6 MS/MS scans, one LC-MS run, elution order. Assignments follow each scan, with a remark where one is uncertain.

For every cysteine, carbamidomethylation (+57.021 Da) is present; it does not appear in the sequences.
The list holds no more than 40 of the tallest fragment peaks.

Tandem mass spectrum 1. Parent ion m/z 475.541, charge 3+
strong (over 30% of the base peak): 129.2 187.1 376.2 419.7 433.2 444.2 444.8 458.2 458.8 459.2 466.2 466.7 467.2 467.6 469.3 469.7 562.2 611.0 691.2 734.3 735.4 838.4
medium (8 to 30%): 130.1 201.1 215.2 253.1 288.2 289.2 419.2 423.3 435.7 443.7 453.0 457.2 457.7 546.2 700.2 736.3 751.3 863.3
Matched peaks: 215.2 [y2-NH3]; 289.2 [y3]; 376.2 [y4]; 423.3 [b8-H2O++]; 433.2 [y5]; 469.7 [precursor-H2O+++]; 546.2 [b5]; 562.2 [y6]; 691.2 [y7]; 734.3 [b7]; 863.3 [b8]
Top candidate: KAEGCSTEEGSGGR, 0.90
Modified residues: only the fixed ones
Monoisotopic mass: 1423.5998 Da
Residues whose order the peaks leave open: K1-C5, S6-T7, G12-R14

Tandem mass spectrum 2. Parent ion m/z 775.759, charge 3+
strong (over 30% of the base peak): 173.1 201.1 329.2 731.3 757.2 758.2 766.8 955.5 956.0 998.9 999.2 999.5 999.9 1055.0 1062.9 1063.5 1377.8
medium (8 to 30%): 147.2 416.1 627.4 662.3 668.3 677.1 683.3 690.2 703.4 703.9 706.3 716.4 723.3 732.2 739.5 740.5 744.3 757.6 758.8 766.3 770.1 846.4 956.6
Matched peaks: 173.1 [a2]; 201.1 [b2]; 329.2 [b3]; 416.1 [b4]; 706.3 [y7-NH3]; 723.3 [y7]; 758.2 [y15++]; 770.1 [precursor-H2O+++]; 955.5 [y20++]; 999.5 [y21++]; 1063.5 [y22++]; 1377.8 [y14]
Top candidate: TVQSPGAAVHPVAAQSTGVVVPPR, 0.90
Modified residues: none
Monoisotopic mass: 2324.2601 Da
Residues whose order the peaks leave open: T1-V2, P5-V9, P11-T17, G18-R24

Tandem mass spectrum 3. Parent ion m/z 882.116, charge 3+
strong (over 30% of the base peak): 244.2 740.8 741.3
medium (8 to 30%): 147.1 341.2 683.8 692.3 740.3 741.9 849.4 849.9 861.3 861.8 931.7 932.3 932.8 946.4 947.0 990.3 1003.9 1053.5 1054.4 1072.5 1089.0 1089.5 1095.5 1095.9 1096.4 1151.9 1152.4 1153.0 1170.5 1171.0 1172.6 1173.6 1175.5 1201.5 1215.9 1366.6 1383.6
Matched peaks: 147.1 [y1]; 244.2 [y2]; 341.2 [b4]; 683.8 [y12++]; 849.4 [y23+++]; 932.3 [y16++]; 990.3 [b18++]; 1089.0 [y19++]; 1095.5 [b20++]; 1151.9 [b21++]; 1152.4 [y20++]; 1201.5 [b22++]; 1366.6 [y12]
Top candidate: VPGSQLTVGYM(ox)EEHGFTEPILVPK, 0.90
Modified residues: oxidation on M11
Monoisotopic mass: 2643.3254 Da
Residues whose order the peaks leave open: P2-S4, L6-V8, G9-E12, E13-E18, P19-I20

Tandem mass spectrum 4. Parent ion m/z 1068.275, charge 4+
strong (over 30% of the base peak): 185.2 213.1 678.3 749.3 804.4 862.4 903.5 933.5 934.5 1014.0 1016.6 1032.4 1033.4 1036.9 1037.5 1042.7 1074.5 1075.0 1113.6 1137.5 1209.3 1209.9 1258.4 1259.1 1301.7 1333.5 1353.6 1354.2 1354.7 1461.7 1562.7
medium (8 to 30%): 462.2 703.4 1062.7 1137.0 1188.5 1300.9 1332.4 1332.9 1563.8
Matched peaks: 185.2 [a2]; 213.1 [b2]; 678.3 [y6]; 749.3 [y7]; 862.4 [y8]; 933.5 [y9]; 934.5 [y9 13C]; 1016.6 [y18++]; 1032.4 [y10]; 1033.4 [y10 13C]; 1042.7 [b27+++]; 1137.0 [b30+++]; 1188.5 [b21++]; 1209.3 [y32+++]; 1259.1 [y23++]; 1300.9 [y34+++]; 1332.9 [y24++]; 1353.6 [y36+++]
Top candidate: LVSAQFPIDHFTHIFIDEAGHCM(ox)EPESLVAIAGLM(ox)DVK, 0.90
Modified residues: oxidation on M23 and oxidation on M35
Monoisotopic mass: 4269.0585 Da
Residues whose order the peaks leave open: L1-V2, S3-A4, Q5-F6, P7-I14, I16-G20, C22-S27, G33-K38

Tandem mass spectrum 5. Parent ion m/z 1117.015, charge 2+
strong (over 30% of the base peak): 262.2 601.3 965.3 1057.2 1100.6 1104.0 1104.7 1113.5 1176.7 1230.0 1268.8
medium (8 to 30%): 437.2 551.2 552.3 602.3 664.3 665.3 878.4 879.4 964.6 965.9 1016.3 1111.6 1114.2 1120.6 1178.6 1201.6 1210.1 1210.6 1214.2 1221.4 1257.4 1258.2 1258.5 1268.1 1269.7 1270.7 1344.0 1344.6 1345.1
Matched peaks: 551.2 [y10++]; 601.3 [y6]; 602.3 [y6 13C]; 965.3 [b7]; 1100.6 [y10]; 1268.8 [y12]; 1269.7 [y12 13C]
Top candidate: (ac)-M(ox)EELDCEPAVTWIPGVNSK, 0.60

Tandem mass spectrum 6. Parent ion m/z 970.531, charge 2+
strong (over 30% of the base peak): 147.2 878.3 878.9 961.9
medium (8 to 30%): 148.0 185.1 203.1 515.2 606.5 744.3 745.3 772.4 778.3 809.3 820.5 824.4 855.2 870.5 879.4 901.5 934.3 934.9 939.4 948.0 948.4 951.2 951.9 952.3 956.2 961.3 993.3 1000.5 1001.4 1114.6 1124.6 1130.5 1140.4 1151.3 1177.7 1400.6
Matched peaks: 185.1 [b2]; 772.4 [y8]; 809.3 [b9-H2O]; 878.3 [y18++]; 901.5 [y9]; 961.9 [precursor-H2O++]; 1000.5 [y10]; 1001.4 [y10 13C]
Top candidate: LAPSGSADQLVEGLLGGLSR, 0.60

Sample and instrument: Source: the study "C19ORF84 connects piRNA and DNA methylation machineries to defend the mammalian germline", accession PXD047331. The sample was obtained from Mus musculus. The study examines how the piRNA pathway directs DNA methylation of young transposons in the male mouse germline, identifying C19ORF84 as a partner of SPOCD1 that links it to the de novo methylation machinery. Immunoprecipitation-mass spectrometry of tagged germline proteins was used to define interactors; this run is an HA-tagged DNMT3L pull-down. Cleavage enzyme: trypsin. Instrument: Orbitrap Fusion Lumos; fragmentation: HCD. MS2 resolution: low (0.5 m/z tolerance).